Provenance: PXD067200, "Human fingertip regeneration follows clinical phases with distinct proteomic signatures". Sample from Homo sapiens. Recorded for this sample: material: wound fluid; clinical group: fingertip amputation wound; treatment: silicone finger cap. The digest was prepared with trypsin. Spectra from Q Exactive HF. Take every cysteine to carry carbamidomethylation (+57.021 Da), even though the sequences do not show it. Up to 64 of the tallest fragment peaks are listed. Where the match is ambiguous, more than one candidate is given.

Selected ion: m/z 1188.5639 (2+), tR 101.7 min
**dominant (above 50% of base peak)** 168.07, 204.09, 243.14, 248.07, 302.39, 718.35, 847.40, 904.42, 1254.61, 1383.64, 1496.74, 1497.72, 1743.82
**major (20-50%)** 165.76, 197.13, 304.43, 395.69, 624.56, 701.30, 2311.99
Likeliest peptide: [+42.0106]-RLDYQEGPPGVEISCWSVEL
Certainty: 0.35
Measured neutral mass: 2375.113 Da
Ion assignments: b5 718.35, b6 847.40, b7 904.42, b11 1254.61, b12 1383.64, b13 1496.74, b15 1743.82, y2-H2O 243.14, SC internal 248.07